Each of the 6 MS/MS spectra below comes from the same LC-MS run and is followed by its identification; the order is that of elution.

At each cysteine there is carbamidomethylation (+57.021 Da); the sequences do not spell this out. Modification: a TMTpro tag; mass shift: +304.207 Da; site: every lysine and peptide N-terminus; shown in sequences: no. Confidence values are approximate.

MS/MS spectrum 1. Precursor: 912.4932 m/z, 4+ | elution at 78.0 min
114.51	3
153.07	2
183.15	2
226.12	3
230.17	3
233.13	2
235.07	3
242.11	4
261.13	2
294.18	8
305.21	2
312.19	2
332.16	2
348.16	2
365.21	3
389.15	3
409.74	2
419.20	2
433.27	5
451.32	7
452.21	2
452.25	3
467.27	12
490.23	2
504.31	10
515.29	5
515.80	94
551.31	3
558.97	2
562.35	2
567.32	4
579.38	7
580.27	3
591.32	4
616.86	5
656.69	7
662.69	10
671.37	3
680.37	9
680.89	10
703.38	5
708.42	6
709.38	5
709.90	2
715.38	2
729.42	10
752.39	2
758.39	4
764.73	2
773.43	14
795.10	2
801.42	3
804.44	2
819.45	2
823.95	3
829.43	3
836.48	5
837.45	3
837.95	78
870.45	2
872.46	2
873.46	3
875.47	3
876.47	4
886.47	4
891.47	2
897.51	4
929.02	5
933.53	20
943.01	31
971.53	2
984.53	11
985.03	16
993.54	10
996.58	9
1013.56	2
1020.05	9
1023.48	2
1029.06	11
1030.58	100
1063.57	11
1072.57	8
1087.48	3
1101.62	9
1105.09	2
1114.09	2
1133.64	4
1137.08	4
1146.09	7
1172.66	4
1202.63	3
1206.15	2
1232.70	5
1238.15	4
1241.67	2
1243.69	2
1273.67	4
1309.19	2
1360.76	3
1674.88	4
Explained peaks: 451.32 y(1) +K, 579.38 y(2) +Q, 708.42 y(3) +E, 836.48 y(4) +Q, 933.53 y(5) +P, 467.27 y(5)^2, 1030.58 y(6) +P, 515.80 y(6)^2, 1101.62 y(7) +A, 551.31 y(7)^2, 1172.66 y(8) +A, 1243.69 y(9) +A, 433.27 b(1) +Q, 504.31 b(2) +A, 729.42 b(4) +PQ, 897.51 b(6) +PA, 996.58 b(7) +V, 1133.64 b(8) +H, 567.32 b(8)^2, 1232.70 b(9) +V, 616.86 b(9)^2, 1360.76 b(10) +Q, 680.89 b(10)^2, 773.43 b(12)^2 +GQ, 1674.88 b(13) +E, 837.95 b(13)^2, 886.47 b(14)^2 +P, 943.01 b(15)^2 +L, 993.54 b(16)^2 +T, 1029.06 b(17)^2 +A, 1072.57 b(18)^2 +S, 1146.09 b(19)^2 +M(ox), 1202.63 b(20)^2 +L, 1238.15 b(21)^2 +A, 1273.67 b(22)^2 +A, 1309.19 b(23)^2 +A, 562.35 y(2)-NH3, 819.45 y(4)-NH3, 409.74 y(4)-H2O^2, 1013.56 y(6)-NH3, 873.46 y(14)-NH3^2, 829.43 b(13)-NH3^2, 984.53 b(16)-H2O^2, 1020.05 b(17)-H2O^2, 1063.57 b(18)-H2O^2, 1137.08 b(19)-H2O^2, 226.12 PQ internal, 233.13 M(ox)L-CO internal, 235.07 SM(ox) internal, 261.13 M(ox)L internal, 294.18 PLT-H2O internal, 312.19 PLT internal, 332.16 M(ox)LA internal, 348.16 SM(ox)L internal, 419.20 ASM(ox)L internal, 452.21 PPQE internal, 580.27 PPQEQ internal, 305.21 whole tag, 985.03 b(16)-H2O^2+i
Interpretation: QAPQPAVHVQGQEPLTASM(ox)LAAAPPQEQK, firm, 99%
Elemental formula: C147[13C]14H262N40[15N]4O49S | Stretches of unproven order: P3-Q4, P5-A6, G11-Q12

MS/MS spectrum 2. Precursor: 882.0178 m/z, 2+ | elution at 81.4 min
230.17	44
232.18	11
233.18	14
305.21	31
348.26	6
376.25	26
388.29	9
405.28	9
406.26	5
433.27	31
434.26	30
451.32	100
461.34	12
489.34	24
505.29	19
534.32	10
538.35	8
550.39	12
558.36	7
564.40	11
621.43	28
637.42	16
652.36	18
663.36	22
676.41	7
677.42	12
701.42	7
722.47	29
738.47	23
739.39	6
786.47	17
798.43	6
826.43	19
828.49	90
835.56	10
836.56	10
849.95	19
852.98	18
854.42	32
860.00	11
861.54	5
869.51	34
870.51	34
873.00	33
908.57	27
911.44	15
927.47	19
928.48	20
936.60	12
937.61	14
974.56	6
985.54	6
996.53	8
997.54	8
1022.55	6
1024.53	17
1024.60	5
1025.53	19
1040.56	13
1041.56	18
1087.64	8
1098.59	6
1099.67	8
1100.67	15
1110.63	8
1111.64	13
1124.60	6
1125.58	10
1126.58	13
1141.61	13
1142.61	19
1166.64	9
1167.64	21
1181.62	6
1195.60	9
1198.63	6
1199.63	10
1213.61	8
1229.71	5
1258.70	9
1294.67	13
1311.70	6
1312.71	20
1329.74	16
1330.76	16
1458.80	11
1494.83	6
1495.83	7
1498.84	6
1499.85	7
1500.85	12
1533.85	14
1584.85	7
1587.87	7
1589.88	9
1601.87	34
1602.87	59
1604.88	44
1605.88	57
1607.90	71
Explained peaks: 451.32 y(1) +K, 564.40 y(2) +L, 621.43 y(3) +G, 722.47 y(4) +T, 835.56 y(5) +L, 936.60 y(6) +T, 1099.67 y(7) +Y, 433.27 b(1) +Q, 534.32 b(2) +T, 663.36 b(3) +E, 826.43 b(4) +Y, 927.47 b(5) +T, 1040.56 b(6) +L, 1141.61 b(7) +T, 1198.63 b(8) +G, 1311.70 b(9) +L, 1022.55 b(6)-H2O, 405.28 a(1), 798.43 a(4), 873.00 precursor-NH3^2, 305.21 whole tag, 836.56 y(5)+i, 928.48 b(5)+i, 937.61 y(6)+i, 1041.56 b(6)+i, 1100.67 y(7)+i, 1142.61 b(7)+i, 1199.63 b(8)+i, 1312.71 b(9)+i
Interpretation: QTEYTLTGLK with an M+1 precursor, firm, 99%
Elemental formula: C67[13C]14H134N14[15N]4O24 | Stretches of unproven order: none

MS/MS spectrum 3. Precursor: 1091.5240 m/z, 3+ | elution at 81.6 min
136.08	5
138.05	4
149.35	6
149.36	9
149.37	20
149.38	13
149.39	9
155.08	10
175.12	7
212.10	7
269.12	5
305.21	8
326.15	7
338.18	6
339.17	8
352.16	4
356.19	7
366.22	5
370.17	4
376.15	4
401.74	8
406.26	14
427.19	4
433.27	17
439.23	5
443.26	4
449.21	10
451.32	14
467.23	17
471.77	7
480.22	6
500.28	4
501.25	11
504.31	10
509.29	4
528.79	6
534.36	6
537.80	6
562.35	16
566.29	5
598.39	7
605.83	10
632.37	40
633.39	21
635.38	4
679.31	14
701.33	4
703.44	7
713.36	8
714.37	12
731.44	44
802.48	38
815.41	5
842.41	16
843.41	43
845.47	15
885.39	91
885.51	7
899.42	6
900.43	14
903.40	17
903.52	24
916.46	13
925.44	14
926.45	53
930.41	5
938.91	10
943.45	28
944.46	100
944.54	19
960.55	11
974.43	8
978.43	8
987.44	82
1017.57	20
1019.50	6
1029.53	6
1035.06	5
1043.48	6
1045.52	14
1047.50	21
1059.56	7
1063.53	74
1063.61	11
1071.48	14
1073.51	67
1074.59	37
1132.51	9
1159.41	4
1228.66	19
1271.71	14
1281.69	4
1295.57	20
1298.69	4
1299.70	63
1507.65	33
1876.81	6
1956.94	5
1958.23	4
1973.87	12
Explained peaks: 175.12 y(1) +R, 338.18 y(2) +Y, 501.25 y(3) +Y, 701.33 y(5) +AE, 903.40 y(6) +W(ox), 974.43 y(7) +A, 1132.51 y(9) +SA, 1295.57 y(10) +Y, 1507.65 y(12) +PD, 1876.81 y(16), 938.91 y(16)^2, 1973.87 y(17) +P, 987.44 y(17)^2, 433.27 b(1) +Q, 504.31 b(2) +A, 632.37 b(3) +Q, 731.44 b(4) +V, 802.48 b(5) +A, 903.52 b(6) +T, 960.55 b(7) +G, 1017.57 b(8) +G, 1074.59 b(9) +G, 1228.66 b(11) +PG, 1299.70 b(12) +A, 885.39 y(6)-H2O, 930.41 y(16)-NH3^2, 978.43 y(17)-H2O^2, 885.51 b(6)-H2O, 1281.69 b(12)-H2O, 703.44 a(4), 1271.71 a(12), 155.08 GP internal, 212.10 GGP internal, 269.12 GGGP internal, 339.17 PPGS internal, 370.17 PGSQ internal, 376.15 PDY internal, 467.23 PPGSQ internal, 136.08 Y immonium, 305.21 whole tag
Interpretation: QAQVATGGGPGAPPGSQPDYSAAW(ox)AEYYR, good, 90%
Elemental formula: C139[13C]7H211N37[15N]2O47 | Stretches of unproven order: P10-G11, P14-Q17, P18-D19, S21-A22, A25-E26

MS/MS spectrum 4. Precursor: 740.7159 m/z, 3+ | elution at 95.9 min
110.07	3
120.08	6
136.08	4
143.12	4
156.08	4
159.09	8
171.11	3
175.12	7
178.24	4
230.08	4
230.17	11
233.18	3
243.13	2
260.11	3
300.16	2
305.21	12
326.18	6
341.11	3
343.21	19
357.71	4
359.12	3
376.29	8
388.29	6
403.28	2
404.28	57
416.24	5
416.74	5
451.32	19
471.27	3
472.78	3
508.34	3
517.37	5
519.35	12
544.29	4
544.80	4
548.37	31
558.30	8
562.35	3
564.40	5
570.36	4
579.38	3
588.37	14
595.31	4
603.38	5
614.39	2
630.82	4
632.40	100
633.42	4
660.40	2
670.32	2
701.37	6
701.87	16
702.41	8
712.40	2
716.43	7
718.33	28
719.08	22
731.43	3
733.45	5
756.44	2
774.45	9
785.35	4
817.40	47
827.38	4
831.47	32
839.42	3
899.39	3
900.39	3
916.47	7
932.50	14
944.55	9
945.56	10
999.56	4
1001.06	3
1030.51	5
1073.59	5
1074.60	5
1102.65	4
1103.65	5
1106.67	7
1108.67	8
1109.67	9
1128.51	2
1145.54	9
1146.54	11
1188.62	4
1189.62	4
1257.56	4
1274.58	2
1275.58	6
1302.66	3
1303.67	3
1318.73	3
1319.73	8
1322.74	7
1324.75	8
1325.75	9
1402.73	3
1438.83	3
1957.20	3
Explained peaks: 175.12 y(1) +R, 343.21 y(3) +PA, 471.27 y(4) +Q, 558.30 y(5) +S, 718.33 y(6) +C, 817.40 y(7) +V, 916.47 y(8) +V, 1030.51 y(9) +N, 1145.54 y(10) +D, 1274.58 y(11) +E, 404.28 b(1) +V, 588.37 b(3) +PS, 774.45 b(4) +W, 831.47 b(5) +G, 944.55 b(6) +L, 1073.59 b(7) +E, 1188.62 b(8) +D, 1302.66 b(9) +N, 326.18 y(3)-NH3, 1128.51 y(10)-NH3, 1257.56 y(11)-NH3, 570.36 b(3)-H2O, 756.44 b(4)-H2O, 376.29 a(1), 300.16 GLE internal, 341.11 EDN-H2O internal, 359.12 EDN internal, 670.32 PSWGLE internal, 159.09 W immonium, 305.21 whole tag, 945.56 b(6)+i, 1074.60 b(7)+i, 1146.54 y(10)+i, 1189.62 b(8)+i, 1275.58 y(11)+i, 1303.67 b(9)+i
Interpretation: VPSWGLEDNVVCSQPAR with an M+2 precursor, firm, 99%
Elemental formula: C90[13C]7H153N25[15N]2O30S | Stretches of unproven order: P2-S3, P15-A16

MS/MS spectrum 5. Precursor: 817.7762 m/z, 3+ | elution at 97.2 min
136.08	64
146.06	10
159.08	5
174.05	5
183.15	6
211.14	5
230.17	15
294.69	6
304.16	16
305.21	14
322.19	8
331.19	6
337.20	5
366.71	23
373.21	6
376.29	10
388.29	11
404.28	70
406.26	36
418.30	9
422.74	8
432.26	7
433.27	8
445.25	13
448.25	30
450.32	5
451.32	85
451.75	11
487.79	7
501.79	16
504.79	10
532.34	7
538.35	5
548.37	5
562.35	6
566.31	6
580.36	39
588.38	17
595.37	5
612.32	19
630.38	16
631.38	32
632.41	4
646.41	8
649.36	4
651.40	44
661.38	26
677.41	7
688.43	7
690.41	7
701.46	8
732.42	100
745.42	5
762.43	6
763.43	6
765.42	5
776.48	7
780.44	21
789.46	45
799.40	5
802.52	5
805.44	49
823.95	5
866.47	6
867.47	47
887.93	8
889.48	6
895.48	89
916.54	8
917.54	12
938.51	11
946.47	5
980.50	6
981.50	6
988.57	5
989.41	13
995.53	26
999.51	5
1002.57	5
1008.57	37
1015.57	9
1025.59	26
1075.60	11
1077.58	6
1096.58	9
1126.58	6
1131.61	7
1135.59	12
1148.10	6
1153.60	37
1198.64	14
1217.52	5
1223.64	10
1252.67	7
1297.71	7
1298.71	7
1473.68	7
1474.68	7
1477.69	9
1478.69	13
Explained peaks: 451.32 y(1) +K, 588.38 y(2) +H, 294.69 y(2)^2, 701.46 y(3) +L, 988.57 y(6) +TAD, 1075.60 y(7) +S, 406.26 b(1) +T, 690.41 b(4) +GNL, 805.44 b(5) +D, 1015.57 b(7) +PL, 305.21 whole tag
Interpretation: TGNLDPLSCISTADLHK with an M+1 precursor, good, 85%
Elemental formula: C93[13C]14H178N24[15N]4O34S | Stretches of unproven order: G2-L4, P6-L7, S8-I10, T12-D14

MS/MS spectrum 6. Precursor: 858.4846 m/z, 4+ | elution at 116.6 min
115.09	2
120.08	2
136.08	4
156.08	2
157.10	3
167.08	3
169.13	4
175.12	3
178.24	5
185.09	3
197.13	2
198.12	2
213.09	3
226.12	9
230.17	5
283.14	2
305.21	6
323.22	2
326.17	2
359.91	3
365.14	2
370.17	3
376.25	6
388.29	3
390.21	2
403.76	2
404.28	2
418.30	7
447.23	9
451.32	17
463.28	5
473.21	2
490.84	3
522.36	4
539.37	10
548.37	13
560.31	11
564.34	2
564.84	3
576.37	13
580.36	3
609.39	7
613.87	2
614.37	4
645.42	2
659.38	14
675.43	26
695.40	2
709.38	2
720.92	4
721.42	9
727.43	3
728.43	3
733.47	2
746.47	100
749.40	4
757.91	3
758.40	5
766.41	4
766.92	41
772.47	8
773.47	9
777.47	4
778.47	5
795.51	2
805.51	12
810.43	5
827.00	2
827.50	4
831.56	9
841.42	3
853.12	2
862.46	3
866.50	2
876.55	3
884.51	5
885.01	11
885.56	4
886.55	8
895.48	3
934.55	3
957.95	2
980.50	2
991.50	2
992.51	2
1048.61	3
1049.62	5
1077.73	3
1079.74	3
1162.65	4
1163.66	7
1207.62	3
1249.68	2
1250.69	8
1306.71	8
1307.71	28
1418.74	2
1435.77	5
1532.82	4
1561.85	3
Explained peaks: 451.32 y(1) +K, 522.36 y(2) +A, 609.39 y(3) +S, 805.51 y(5) +PV, 876.55 y(6) +A, 564.34 b(4)^2, 613.87 b(5)^2 +V, 720.92 b(7)^2 +VD, 777.47 b(8)^2 +L, 827.00 b(9)^2 +V, 884.51 b(10)^2 +D, 120.08 F immonium, 305.21 whole tag, 564.84 b(4)^2+i, 614.37 b(5)^2+i, 721.42 b(7)^2+i, 827.50 b(9)^2+i, 885.01 b(10)^2+i
Interpretation: KNFEVVDLVDVNTPDLM(ox)APVSAK with an M+1 precursor, good, 90%
Elemental formula: C135[13C]21H256N30[15N]6O46S | Stretches of unproven order: K1-E4, V6-D7, V11-M17, P19-V20

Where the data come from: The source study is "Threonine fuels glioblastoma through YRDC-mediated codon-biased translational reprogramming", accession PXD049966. Organism of origin: Homo sapiens. Sample conditions: strain: GSC456; material: glioblastoma stem cells; health: glioblastoma; fraction: 04. Proteins were cut into peptides with trypsin. Fragmentation by HCD; spectra measured on Orbitrap Fusion Lumos.